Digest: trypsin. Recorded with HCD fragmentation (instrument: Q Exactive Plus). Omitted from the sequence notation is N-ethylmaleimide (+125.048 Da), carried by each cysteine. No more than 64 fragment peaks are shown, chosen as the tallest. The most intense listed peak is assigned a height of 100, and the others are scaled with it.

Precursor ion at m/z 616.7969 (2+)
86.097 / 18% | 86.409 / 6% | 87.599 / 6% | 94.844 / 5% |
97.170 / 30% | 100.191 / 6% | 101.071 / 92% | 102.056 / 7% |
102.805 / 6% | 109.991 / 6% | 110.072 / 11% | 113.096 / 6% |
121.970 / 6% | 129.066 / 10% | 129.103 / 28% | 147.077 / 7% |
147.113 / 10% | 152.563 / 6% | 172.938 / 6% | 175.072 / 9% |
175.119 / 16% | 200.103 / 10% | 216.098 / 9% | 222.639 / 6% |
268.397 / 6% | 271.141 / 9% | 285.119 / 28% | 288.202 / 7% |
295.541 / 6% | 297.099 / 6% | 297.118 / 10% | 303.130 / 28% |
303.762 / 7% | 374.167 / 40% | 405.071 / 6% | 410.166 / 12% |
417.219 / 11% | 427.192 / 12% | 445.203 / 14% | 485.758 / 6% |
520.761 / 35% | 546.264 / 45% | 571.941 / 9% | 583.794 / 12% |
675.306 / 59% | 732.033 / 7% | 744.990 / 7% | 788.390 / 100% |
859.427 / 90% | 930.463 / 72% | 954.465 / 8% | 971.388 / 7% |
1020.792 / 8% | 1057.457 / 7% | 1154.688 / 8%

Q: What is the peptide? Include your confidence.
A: SSQAALEEQNR
Match probability: 99%
Next best: -

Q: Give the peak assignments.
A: 788.390 -> y6 | 101.071 -> imm. Q | 859.427 -> y7 | 930.463 -> y8 | 675.306 -> y5 | 546.264 -> y4 | 374.167 -> b4 | 520.761 -> y9-H2O²⁺ | 303.130 -> b3 | 285.119 -> b3-H2O | 86.097 -> imm. L/I | 175.119 -> y1 | 445.203 -> b5 | 427.192 -> b5-H2O | 417.219 -> y3 | 200.103 -> int(QA) | 271.141 -> int(QAA) | 175.072 -> b2 | 216.098 -> int(SQ) | 102.056 -> imm. E | 147.077 -> a2

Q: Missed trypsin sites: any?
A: Zero.

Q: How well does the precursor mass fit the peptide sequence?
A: Since the calculated m/z is 616.7969, the error works out to 0.0 ppm.